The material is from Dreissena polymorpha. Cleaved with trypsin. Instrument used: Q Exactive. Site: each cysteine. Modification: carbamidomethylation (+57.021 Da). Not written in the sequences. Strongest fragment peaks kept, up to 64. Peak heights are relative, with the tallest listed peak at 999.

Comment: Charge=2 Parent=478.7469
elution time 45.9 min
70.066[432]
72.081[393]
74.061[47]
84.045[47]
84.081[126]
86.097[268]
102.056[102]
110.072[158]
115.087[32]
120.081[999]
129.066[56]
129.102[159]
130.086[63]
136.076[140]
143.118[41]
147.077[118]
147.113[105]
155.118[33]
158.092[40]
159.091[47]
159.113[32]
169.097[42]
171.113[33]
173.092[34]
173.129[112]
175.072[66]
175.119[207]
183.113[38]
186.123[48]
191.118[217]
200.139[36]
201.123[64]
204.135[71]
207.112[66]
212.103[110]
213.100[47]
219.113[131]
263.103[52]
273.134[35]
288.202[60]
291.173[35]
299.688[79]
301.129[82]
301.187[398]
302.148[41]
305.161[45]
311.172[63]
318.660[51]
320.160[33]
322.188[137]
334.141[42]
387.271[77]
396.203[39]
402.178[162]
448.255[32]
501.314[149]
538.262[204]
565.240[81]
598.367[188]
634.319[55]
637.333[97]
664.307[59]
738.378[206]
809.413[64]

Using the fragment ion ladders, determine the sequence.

Precursor m/z = 478.7469, charge = 2+, neutral mass = 955.479 Da.

Start at 19.018 (water plus a proton) and follow the y series from the C-terminus:
y1 175.119: +156.101 = R
y2 322.188: +147.069 = F
y4 538.262: +216.074 = a gap that could be D + T, or E + S
y5 637.333: +99.071 = V
y6 738.378: +101.045 = T
y7 809.413: +71.035 = A
Whole peptide (MH+) minus the last y ion: 147.07 = F

b ions in order from the N-terminus, measured from a proton (1.007):
b2 219.113: +218.106 = a gap that could be A + F
b3 320.160: +101.047 = T

These steps get as far as FATV(216.074 Da)FR, leaving the gaps open.

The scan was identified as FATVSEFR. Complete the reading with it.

SE weighs 216.075, for the gap of 216.074.
Whole peptide: calculated 955.476 Da, measured 955.479.

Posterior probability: 0.99
Annotation: y1 at 175.119, y2 at 322.188, y4 at 538.262, y5 at 637.333, y6 at 738.378, y7 at 809.413, b2 at 219.113, b3 at 320.160, y1-NH3 at 158.092, y2-NH3 at 305.161, y7-H2O^2 at 396.203, b3-H2O at 302.148, a2 at 191.118, imm V at 72.081, imm T at 74.061, imm E-H2O at 84.045, imm E at 102.056, imm F at 120.081